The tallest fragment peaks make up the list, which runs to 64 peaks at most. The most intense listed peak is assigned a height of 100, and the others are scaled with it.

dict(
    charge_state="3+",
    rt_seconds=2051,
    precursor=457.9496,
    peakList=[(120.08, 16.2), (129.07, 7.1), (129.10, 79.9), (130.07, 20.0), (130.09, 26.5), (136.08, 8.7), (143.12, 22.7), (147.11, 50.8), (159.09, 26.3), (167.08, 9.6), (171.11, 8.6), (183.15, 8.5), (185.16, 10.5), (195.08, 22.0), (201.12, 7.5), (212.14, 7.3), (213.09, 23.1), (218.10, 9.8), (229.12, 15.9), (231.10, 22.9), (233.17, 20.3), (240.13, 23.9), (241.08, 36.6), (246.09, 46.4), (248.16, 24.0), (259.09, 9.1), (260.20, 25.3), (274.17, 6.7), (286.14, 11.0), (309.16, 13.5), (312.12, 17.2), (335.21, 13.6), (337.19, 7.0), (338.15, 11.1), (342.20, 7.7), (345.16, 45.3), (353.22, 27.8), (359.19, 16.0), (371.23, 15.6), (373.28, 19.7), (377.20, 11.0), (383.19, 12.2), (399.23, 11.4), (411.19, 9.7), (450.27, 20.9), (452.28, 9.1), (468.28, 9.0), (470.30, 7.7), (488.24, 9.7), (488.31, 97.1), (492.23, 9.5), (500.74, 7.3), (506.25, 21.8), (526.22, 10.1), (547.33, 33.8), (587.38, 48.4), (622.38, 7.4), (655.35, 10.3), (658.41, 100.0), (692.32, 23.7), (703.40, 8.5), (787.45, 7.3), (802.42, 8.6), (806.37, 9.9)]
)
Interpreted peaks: y1 +K (147.11); y4 +FGV (450.27); y5 +P (547.33); y5^2 (274.17); y11^2 (622.38); b4 (470.30); y1-H2O (129.10); y1-NH3 (130.09); precursor-NH3^3 (452.28); immonium F (120.08)
Best hit: KVEIVQKPFGVK
Certainty: 0.70
Could also be: something else - 0.30

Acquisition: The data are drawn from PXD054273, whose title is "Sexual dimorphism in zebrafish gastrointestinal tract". Origin (species): Danio rerio. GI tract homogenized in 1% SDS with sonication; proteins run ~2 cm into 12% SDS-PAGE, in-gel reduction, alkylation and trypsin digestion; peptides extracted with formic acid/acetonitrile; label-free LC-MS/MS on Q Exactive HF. Sample details: material: gastrointestinal tract. Digest: trypsin. Setup: Q Exactive HF, HCD.